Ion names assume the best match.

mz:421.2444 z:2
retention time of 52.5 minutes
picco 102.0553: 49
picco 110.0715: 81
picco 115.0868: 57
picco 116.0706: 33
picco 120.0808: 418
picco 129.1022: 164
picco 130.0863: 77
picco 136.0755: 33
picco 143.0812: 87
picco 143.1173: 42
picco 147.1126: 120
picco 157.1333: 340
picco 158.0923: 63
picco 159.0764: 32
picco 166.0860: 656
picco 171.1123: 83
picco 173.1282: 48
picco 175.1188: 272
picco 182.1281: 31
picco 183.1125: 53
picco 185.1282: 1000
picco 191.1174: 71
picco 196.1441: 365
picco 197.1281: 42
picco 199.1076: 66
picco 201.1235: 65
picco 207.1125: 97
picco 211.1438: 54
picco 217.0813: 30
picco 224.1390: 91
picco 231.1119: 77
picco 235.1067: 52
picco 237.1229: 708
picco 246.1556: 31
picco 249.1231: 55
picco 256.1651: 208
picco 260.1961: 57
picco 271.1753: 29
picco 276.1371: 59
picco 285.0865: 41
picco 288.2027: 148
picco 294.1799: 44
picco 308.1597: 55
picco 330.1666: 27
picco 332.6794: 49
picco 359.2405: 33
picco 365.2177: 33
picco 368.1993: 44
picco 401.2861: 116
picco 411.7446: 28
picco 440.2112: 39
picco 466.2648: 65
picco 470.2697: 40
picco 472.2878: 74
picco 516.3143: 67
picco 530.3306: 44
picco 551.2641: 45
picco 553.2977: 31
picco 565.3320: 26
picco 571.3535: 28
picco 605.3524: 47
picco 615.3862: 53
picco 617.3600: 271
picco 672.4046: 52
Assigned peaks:
175.1188	y1
617.3600	y5
288.2027	y2
401.2861	y3
207.1125	b2-H2O
158.0923	y1-NH3
102.0553	immonium E
530.3306	y4
197.1281	a2
271.1753	y2-NH3
Candidate peptides:
1) [-17.0265]-QLSELLR | 85%
PTMs: cyclisation to pyroglutamate on the N-terminus; Monoisotopic mass: 840.4705 Da; Mass error: +4.4 ppm; Backbone bonds with an ion: 5 of 6; Neutral mass: 840.474 Da; Order not fixed by the main ion series: Q1-L2

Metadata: The specimen is from Homo sapiens. Conditions of this sample: strain: VCaP; material: prostate cancer cell line. Peptides were generated by digestion with trypsin. MS2 spectra: HCD, acquired on Q Exactive Plus.